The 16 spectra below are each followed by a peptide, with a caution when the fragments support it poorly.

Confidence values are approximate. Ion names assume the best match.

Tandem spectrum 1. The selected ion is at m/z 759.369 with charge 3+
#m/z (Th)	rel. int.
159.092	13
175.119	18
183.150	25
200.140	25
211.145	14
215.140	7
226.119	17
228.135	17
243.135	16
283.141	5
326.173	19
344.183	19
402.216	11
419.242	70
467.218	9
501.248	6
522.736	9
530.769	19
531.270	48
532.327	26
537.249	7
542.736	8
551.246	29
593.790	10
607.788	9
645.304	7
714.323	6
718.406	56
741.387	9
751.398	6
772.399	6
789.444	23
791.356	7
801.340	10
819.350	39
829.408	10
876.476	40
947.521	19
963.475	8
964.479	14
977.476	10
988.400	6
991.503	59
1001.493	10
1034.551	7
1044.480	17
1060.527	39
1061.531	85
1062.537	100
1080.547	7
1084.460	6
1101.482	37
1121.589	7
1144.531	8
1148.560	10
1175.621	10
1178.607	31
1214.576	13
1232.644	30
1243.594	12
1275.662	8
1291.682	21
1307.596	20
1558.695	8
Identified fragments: 159.09: W immonium; 175.12: y1; 183.15: int(IP-CO); 211.15: int(IP); 226.12: int(PQ); 283.14: int(PQG); 402.22: y3-NH3; 419.24: y3; 501.25: b4; 522.74: b9++; 532.33: y4; 542.74: b10-NH3++; 551.25: b10++; 607.79: b11++; 645.30: b6; 718.41: y5; 789.44: y6; 791.36: a7; 801.34: b7-H2O; 819.35: b7; 876.48: y7; 991.50: y8; 1062.54: y9; 1084.46: b10-NH3; 1101.48: b10; 1175.62: y10; 1214.58: b11; 1232.64: y11; 1558.70: b15
ID: ISYHGSC[+71.0371]PQGLADSAWIPFR [fairly high]
Modifications: propionamide on C7
Bonds covered: 13 of 19
Organism: Homo sapiens
Neutral mass: 2275.085 Da

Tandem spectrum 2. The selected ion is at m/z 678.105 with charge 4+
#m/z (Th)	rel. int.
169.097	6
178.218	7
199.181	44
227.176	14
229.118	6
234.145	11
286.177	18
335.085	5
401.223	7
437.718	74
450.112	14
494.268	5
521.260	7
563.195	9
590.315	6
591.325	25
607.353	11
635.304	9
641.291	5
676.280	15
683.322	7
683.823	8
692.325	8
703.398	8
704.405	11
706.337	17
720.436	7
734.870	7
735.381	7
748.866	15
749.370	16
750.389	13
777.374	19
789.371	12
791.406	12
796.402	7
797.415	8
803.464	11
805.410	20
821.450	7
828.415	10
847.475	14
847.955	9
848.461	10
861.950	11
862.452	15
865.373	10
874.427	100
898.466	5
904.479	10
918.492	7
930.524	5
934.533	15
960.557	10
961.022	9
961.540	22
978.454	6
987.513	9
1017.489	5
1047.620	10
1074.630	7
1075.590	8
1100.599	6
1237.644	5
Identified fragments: 169.10: int(PA); 199.18: a2; 227.18: b2; 229.12: int(DI); 234.15: y2; 335.09: int(C[+71.0371]C[+57.0215]); 401.22: b3; 437.72: y9++; 450.11: int(C[+71.0371]C[+57.0215]D); 521.26: y5; 563.20: int(IC[+71.0371]C[+57.0215]D); 635.30: y6; 676.28: b5; 706.34: y7; 777.37: y8; 789.37: b6; 796.40: b13-H2O++; 805.41: b13++; 828.42: y22+++; 861.95: b14++; 862.45: b14++ M+1; 874.43: y9; 904.48: y17++; 918.49: b15++; 961.02: y18++; 987.51: y10; 1100.60: y11; 1237.64: y12
ID: LIC[+71.0371]C[+57.0215]DILDVLDKHLIPAANTGESK [fairly high]
Modifications: propionamide on C3 and carbamidomethylation on C4
Bonds covered: 14 of 23
Organism: Homo sapiens
Neutral mass: 2708.391 Da

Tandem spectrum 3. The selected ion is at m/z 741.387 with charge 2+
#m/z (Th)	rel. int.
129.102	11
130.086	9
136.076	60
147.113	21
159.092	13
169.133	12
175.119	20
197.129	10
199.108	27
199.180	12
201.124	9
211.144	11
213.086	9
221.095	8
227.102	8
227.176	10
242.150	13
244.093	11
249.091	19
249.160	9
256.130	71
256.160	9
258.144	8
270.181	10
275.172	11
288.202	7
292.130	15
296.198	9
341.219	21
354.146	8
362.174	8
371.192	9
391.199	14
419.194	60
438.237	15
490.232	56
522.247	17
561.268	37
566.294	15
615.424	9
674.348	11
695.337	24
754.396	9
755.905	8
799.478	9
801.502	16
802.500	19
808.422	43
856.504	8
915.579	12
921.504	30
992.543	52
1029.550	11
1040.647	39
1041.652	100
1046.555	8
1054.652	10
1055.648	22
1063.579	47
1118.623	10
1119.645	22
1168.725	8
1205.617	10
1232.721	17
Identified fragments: 129.10: y1-H2O; 130.09: y1-NH3; 136.08: Y immonium; 147.11: y1; 199.11: b2; 199.18: int(LL-CO); 221.10: int(GY); 227.18: int(LL); 256.13: b3; 258.14: y2-NH3; 275.17: y2; 292.13: int(QY); 371.19: int(LEQ); 391.20: a4; 419.19: b4; 438.24: y3; 490.23: b5; 561.27: b6; 566.29: y4; 674.35: b7; 695.34: y5; 808.42: y6; 921.50: y7; 992.54: y8; 1046.56: y9-NH3; 1063.58: y9
ID: [+27.9949]-VAGYAALLEQYQK [fairly high]
Modifications: formylation on the N-terminus
Bonds covered: 11 of 12
Organism: Homo sapiens
Neutral mass: 1480.759 Da

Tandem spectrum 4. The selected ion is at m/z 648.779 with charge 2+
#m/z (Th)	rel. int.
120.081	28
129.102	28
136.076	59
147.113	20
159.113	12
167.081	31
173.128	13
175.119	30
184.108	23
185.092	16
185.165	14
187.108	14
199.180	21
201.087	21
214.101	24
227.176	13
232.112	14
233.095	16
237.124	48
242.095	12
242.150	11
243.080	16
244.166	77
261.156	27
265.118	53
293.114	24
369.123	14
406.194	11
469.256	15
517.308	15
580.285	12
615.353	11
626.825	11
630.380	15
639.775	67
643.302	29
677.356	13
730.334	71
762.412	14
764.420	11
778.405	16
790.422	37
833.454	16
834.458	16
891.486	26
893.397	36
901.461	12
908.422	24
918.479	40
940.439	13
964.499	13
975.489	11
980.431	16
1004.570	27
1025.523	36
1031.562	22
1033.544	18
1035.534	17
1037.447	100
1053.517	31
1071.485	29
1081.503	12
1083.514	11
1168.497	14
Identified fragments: 120.08: F immonium; 136.08: Y immonium; 175.12: y1; 232.11: a2; 242.10: b2-H2O; 243.08: b2-NH3; 469.26: y3; 639.78: p-H2O++; 643.30: y4; 730.33: y5; 893.40: y6; 980.43: y7; 1037.45: y8; 1168.50: y9
ID: QMGSYSC[+71.0371]FFR [fairly high]
Modifications: propionamide on C7
Bonds covered: 8 of 9
Organism: Homo sapiens
Neutral mass: 1295.543 Da

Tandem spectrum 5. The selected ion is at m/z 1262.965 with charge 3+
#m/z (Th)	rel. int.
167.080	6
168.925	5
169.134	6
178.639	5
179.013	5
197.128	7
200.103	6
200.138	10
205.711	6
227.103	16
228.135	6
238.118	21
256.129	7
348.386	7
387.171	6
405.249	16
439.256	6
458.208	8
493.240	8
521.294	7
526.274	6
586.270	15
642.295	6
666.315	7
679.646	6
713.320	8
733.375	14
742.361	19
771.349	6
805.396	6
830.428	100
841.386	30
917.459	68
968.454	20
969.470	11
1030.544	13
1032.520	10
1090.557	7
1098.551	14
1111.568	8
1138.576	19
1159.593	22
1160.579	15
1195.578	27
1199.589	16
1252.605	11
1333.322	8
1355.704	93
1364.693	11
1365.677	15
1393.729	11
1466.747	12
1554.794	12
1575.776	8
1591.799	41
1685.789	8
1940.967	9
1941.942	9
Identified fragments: 169.13: int(PV-CO); 197.13: int(PV); 200.10: int(AQ); 200.14: a2; 228.14: b2; 238.12: int(PSA-H2O); 256.13: int(PSA); 387.17: int(PSAM); 405.25: int(PPPI); 439.26: int(PVEI); 458.21: int(PSAMA); 521.29: y5; 586.27: int(PSAMAQ); 733.38: y7; 830.43: y8; 917.46: y9; 1030.54: y10; 1032.52: b9; 1098.55: y22++; 1159.59: y11; 1195.58: b10; 1355.70: y13; 1466.75: y14-NH3; 1554.79: y15; 1591.80: b13; 1940.97: y19
ID: NIPE[+14.0157]PPPIC[+57.0215]YPWLPSAPSAMAQPVEISPPDSSLSK [very low]
Neutral mass: 3785.873 Da

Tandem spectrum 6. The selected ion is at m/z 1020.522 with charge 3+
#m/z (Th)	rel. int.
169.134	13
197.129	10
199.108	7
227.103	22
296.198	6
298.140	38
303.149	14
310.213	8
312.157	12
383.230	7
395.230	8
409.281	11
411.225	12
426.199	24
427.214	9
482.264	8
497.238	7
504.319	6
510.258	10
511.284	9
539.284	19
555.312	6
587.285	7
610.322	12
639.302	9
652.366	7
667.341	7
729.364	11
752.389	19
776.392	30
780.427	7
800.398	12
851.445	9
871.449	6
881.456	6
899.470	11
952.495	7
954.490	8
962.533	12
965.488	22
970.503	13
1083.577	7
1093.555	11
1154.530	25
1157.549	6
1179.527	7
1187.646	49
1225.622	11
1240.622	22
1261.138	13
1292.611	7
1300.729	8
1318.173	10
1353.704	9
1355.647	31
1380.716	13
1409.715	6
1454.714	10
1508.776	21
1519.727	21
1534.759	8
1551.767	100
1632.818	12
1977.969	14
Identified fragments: 169.13: int(VP-CO); 197.13: int(VP); 199.11: int(PE-CO); 227.10: int(PE); 296.20: int(VPV); 298.14: int(APE); 303.15: int(C[+71.0371]K); 312.16: int(PVD); 395.23: y3; 411.23: int(PEAI); 426.20: b5; 482.26: int(PEAIA); 510.26: y4; 539.28: b6; 587.29: int(PVDFQ); 610.32: b7; 639.30: y5; 667.34: b8; 752.39: y6; 776.39: y13++; 780.43: b9; 851.45: y7; 965.49: y8; 1093.56: y9; 1225.62: y21++; 1240.62: y10; 1261.14: y22++; 1355.65: y11; 1409.72: b14; 1454.71: y12; 1508.78: b15; 1534.76: y13-NH3; 1551.77: y13; 1632.82: y14-H2O; 1977.97: y17
ID: GAPEAIAGLC[+71.0371]KPETVPVDFQNVLEDFTK [medium]
Neutral mass: 3058.544 Da

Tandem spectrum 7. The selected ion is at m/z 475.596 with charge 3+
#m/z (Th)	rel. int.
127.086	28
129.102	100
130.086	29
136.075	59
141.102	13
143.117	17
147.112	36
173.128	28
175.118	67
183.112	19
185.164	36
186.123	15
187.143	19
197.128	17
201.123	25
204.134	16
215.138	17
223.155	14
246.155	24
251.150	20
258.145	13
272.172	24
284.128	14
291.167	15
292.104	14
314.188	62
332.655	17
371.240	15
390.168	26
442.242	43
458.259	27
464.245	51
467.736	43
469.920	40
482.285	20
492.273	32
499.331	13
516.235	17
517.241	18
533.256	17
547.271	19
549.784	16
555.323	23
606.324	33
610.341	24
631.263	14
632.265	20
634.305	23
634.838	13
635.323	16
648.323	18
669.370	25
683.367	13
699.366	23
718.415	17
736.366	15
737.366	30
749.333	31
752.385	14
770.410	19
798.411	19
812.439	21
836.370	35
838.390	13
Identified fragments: 127.09: b2-NH3++; 175.12: y1; 272.17: y2; 314.19: y6++; 442.24: b3; 469.92: p-NH3+++; 482.29: y4-NH3; 492.27: y9++; 555.32: b4; 610.34: y6-NH3; 634.84: y11++; 669.37: b5; 798.41: b6
ID: RLD[+57.0215]INEGAARPR [very low]; alternatively [+57.0215]-RLDINEGAARPR [very low]
Neutral mass: 1423.766 Da

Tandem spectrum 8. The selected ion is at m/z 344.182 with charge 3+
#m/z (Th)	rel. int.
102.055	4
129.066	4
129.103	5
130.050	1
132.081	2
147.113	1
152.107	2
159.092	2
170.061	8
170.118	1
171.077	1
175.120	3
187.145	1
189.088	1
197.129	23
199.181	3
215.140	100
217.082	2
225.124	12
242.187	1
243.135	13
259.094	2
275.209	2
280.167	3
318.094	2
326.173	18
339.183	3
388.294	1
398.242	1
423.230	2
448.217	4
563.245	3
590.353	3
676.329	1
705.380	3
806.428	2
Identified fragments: nothing assigned
ID: no confident match
Neutral mass: 1029.524 Da

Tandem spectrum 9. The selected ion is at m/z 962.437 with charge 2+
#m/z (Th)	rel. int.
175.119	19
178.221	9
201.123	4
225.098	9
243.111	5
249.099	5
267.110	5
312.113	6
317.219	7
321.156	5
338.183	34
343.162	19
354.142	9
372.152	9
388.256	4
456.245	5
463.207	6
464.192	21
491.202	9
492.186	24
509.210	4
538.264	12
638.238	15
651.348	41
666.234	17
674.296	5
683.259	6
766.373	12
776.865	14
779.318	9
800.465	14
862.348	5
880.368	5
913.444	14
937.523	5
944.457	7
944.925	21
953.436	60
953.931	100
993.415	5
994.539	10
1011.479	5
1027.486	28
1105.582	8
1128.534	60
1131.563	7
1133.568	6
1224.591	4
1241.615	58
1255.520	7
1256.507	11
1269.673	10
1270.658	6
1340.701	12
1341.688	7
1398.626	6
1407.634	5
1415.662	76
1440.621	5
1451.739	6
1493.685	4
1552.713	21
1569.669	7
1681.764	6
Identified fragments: 175.12: y1; 225.10: b2-H2O; 243.11: b2; 249.10: int(EH-H2O); 267.11: int(EH); 312.11: int(HC[+71.0371]); 321.16: y2-NH3; 338.18: y2; 354.14: b3-H2O; 372.15: b3; 491.20: b4-H2O; 492.19: b4-NH3; 509.21: b4; 538.26: y4; 651.35: y5; 666.23: b5-NH3; 683.26: b5; 766.37: y6; 776.87: y12++; 779.32: b6-NH3; 880.37: b7-NH3; 913.44: y7; 953.44: p-H2O++; 953.93: p-NH3++; 993.42: b8-H2O; 1027.49: y8; 1128.53: y9; 1224.59: y10-NH3; 1241.62: y10; 1255.52: b10-H2O; 1256.51: b10-NH3; 1398.63: y11-NH3; 1415.66: y11; 1440.62: b12-NH3; 1552.71: y12; 1569.67: b13-NH3; 1681.76: y13
ID: QNEHC[+71.0371]LTNFDLAEYR [fairly high]
Modifications: propionamide on C5
Bonds covered: 12 of 14
Organism: Homo sapiens
Neutral mass: 1922.859 Da

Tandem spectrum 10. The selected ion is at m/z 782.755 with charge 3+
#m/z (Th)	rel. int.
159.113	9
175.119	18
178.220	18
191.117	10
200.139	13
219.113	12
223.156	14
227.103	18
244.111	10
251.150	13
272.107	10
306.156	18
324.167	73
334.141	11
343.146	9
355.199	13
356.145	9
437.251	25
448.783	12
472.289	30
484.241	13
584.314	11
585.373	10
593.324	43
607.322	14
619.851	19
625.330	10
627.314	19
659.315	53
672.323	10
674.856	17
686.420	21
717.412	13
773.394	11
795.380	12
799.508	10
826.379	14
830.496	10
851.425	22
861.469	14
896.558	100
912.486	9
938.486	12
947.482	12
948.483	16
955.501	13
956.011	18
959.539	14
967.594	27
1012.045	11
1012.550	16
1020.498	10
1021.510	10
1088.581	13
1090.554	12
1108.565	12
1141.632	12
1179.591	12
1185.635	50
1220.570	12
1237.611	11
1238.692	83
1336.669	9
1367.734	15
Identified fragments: 159.11: a2; 175.12: y1; 223.16: int(HI-CO); 227.10: int(PE); 244.11: int(PC[+71.0371]-CO); 251.15: int(HI); 272.11: int(PC[+71.0371]); 306.16: b3-H2O; 324.17: b3; 343.15: int(PC[+71.0371]A); 355.20: int(PEK); 437.25: b4; 448.78: y8++; 472.29: y4; 484.24: int(PEKE); 585.37: y5; 607.32: b6-H2O; 619.85: y11++; 625.33: b6; 686.42: y6; 799.51: y7; 851.43: b8; 861.47: y15++; 896.56: y8; 955.50: y17++; 956.01: y17++ M+1; 967.59: y9; 1012.05: y18++; 1012.55: y18++ M+1; 1021.51: b19-NH3++; 1090.55: b10-H2O; 1108.57: b10; 1141.63: y10; 1238.69: y11; 1367.73: y12
ID: SVHISTPEKEPC[+71.0371]APLTIPSIR [fairly high]
Modifications: propionamide on C12
Bonds covered: 14 of 20
Organism: Homo sapiens
Neutral mass: 2345.243 Da

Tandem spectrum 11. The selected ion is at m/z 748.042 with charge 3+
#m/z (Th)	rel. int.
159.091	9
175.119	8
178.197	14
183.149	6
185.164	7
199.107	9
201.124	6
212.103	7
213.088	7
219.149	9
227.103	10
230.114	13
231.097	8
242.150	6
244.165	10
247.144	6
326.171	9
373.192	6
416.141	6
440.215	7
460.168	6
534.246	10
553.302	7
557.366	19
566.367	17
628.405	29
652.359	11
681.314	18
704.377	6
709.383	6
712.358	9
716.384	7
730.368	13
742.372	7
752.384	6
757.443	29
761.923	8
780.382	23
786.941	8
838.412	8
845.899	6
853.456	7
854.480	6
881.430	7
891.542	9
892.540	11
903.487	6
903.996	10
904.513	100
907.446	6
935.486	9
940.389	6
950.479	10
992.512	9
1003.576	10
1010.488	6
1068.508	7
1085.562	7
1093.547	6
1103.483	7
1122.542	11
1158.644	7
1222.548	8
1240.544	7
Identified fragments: 219.15: a2; 247.14: b2; 460.17: int(TEDN); 534.25: int(VC[+71.0371]M[+15.9949]L); 557.37: y5; 628.41: y6; 681.31: b5; 716.38: b6-CH4SO; 742.37: p-NH3+++; 752.38: a6; 757.44: y7; 780.38: b6; 881.43: b7; 904.51: y8; 1003.58: y9; 1010.49: b8
ID: FVC[+71.0371]M[+15.9949]LVTEDNVFEAPTIVK [medium]
Neutral mass: 2241.104 Da

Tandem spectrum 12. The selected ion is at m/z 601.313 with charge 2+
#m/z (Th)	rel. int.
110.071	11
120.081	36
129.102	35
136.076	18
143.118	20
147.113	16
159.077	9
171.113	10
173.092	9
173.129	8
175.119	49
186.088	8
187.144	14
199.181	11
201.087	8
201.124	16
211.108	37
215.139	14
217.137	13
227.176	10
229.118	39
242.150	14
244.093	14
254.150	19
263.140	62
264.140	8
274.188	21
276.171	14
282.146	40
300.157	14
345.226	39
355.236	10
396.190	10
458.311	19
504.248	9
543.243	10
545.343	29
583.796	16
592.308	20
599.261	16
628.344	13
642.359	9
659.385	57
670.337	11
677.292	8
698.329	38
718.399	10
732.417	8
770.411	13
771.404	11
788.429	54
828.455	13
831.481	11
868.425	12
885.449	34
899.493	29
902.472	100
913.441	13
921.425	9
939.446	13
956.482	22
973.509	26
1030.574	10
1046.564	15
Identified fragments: 143.12: int(AV-CO); 159.08: int(SA); 171.11: int(AV); 175.12: y1; 186.09: int(AN); 201.12: a2; 211.11: b2-H2O; 229.12: b2; 244.09: int(NE); 274.19: y2; 282.15: b3-H2O; 300.16: b3; 345.23: y3; 396.19: b4-H2O; 458.31: y4; 543.24: b5; 545.34: y5; 592.31: p-H2O++; 642.36: y6-NH3; 659.39: y6; 770.41: y7-H2O; 771.40: y7-NH3; 788.43: y7; 885.45: y8-NH3; 902.47: y8; 956.48: y9-NH3; 973.51: y9
ID: [+27.9949]-ISANENSLAVR [fairly high]
Modifications: formylation on the N-terminus
Bonds covered: 9 of 10
Organism: Homo sapiens
Neutral mass: 1200.611 Da

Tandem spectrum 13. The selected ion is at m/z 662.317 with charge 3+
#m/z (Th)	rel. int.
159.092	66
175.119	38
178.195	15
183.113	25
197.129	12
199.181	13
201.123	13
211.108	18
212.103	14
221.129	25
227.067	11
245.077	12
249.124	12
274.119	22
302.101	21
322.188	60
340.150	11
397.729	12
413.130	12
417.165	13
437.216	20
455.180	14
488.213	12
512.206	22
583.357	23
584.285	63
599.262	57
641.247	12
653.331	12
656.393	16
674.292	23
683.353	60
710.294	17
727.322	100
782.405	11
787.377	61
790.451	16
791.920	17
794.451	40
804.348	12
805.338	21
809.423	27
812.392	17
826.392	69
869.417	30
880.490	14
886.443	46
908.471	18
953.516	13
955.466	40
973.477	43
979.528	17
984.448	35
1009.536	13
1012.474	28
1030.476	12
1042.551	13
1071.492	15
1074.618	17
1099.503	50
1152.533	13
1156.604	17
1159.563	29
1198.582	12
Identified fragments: 159.09: W immonium; 175.12: y1; 274.12: int(SW); 488.21: b4; 599.26: y4; 674.29: b5; 710.29: y5-NH3; 727.32: y5; 787.38: b6; 826.39: y6; 869.42: b7-NH3; 886.44: b7; 955.47: b8-H2O; 973.48: b8; 1012.47: y7; 1099.50: y8; 1159.56: b9; 1198.58: y9
ID: TRDDWLVSWVQSYC[+71.0371]R [medium]
Neutral mass: 1983.929 Da

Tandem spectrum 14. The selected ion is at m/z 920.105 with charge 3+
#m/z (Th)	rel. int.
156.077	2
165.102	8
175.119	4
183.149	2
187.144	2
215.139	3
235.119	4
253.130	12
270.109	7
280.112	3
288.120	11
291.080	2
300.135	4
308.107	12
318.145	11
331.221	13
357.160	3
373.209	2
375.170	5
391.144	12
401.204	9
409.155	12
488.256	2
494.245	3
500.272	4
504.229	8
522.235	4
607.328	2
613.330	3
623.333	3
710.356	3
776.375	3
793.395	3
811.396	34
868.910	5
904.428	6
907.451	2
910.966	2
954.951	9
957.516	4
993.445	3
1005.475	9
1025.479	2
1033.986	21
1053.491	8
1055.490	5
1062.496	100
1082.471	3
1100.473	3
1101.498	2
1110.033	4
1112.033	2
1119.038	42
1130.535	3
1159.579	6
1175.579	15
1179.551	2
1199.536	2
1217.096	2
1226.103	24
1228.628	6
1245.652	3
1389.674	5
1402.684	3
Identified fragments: 175.12: y1; 187.14: int(TL-CO); 215.14: int(TL); 270.11: int(TAD-H2O); 280.11: a2; 288.12: int(TAD); 308.11: b2; 331.22: y2; 357.16: int(C[+57.0215]TL-H2O); 375.17: int(C[+57.0215]TL); 391.14: b3-H2O; 409.16: b3; 488.26: int(C[+57.0215]TLL); 494.25: a4; 504.23: b4-H2O; 522.24: b4; 623.33: y10++; 710.36: y11++; 776.38: y6-NH3; 793.40: y6; 811.40: y13++; 868.91: y14++; 904.43: y15++; 954.95: y16++; 1005.48: y17++; 1025.48: y18-NH3++; 1033.99: y18++; 1053.49: y19-H2O++; 1062.50: y19++; 1110.03: y20-H2O++; 1119.04: y20++; 1175.58: y21++; 1217.10: y22-H2O++; 1226.10: y22++; 1228.63: y10-NH3; 1245.65: y10; 1402.68: y11-NH3
ID: FC[+57.0215]TLLGGTTADAMC[+71.0371]PILEFEADRR [fairly high]
Modifications: carbamidomethylation on C2 and propionamide on C14
Bonds covered: 15 of 23
Organism: Homo sapiens
Neutral mass: 2757.293 Da

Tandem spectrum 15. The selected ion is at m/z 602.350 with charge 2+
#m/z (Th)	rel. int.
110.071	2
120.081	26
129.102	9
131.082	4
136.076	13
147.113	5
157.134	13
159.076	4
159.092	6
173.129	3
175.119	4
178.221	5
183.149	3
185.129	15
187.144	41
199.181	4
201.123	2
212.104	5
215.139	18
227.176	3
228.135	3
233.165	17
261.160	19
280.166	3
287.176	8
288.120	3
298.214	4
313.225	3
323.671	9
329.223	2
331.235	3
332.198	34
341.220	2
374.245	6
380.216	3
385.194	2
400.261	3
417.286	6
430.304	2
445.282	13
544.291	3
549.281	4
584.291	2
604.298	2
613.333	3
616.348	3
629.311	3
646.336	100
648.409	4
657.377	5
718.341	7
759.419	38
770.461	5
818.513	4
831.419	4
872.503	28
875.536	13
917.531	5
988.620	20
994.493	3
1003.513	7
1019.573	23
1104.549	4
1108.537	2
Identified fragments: 120.08: F immonium; 157.13: a2; 173.13: int(IS-CO); 175.12: y1; 185.13: b2; 199.18: int(LL-CO); 201.12: int(IS); 227.18: int(LL); 233.17: int(LF-CO); 261.16: int(LF); 323.67: y5++; 332.20: b3; 374.25: int(LFL); 380.22: y6++; 385.19: int(LPC[+71.0371]); 417.29: a4; 445.28: b4; 549.28: y4; 629.31: y5-NH3; 646.34: y5; 759.42: y6; 872.50: y7; 1019.57: y8
ID: ALFLLPC[+71.0371]ISR [medium]
Neutral mass: 1202.685 Da

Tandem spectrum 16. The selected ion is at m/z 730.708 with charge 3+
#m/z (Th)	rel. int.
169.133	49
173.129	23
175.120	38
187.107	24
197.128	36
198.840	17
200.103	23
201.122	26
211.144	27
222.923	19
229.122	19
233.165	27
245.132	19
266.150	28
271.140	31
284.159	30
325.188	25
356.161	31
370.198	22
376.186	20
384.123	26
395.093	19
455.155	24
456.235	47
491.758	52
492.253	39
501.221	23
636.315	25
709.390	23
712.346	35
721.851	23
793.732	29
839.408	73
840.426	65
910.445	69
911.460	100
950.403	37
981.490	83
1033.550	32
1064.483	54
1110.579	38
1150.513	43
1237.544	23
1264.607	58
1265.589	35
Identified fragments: 175.12: y1; 200.10: int(AAG); 211.14: b2; 271.14: int(AAQ); 325.19: b3; 709.39: b6; 839.41: y7; 840.43: b7; 910.45: y8; 911.46: b8; 981.49: y9; 1110.58: b10
ID: LPNLVD[+57.0215]MAAQVAAGMAYIER [medium]
Neutral mass: 2189.102 Da

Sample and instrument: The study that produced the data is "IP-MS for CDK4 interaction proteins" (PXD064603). The analysed material came from Homo sapiens. Flag immunoprecipitation-mass spectrometry was used to find proteins that interact with CDK4, seeking deubiquitinases that control CDK4 stability. HEK-293T cells were transfected with Flag-tagged CDK4 or an empty Flag vector and the anti-Flag pull-downs were compared. Recorded for this sample: strain: HEK-293T; material: cells; genotype: Flag-CDK4 overexpression; treatment: anti-Flag immunoprecipitation; time: 48 h after transfection; extract: Flag M2-agarose pull-down, SDS-PAGE. Digested with trypsin. Instrument: Orbitrap Fusion Lumos (fragmentation by HCD).